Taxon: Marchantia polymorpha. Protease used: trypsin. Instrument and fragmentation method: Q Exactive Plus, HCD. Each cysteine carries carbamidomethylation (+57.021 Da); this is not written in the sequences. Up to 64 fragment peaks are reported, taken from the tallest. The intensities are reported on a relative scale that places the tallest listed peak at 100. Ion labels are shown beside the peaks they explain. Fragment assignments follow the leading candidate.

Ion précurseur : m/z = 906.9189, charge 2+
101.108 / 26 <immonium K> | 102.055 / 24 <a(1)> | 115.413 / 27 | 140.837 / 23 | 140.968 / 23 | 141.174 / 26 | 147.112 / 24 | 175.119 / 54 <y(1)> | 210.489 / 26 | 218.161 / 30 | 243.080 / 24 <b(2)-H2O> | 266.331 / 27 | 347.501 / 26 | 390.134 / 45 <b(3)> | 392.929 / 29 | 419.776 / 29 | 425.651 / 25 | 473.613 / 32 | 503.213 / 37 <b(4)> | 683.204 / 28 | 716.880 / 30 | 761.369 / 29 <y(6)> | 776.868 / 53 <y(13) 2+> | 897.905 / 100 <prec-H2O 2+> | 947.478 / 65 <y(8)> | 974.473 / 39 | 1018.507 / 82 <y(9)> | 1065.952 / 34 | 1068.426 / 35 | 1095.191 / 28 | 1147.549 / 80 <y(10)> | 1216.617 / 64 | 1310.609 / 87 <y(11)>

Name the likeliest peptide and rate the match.
EMELYEASVKEEEAR 99%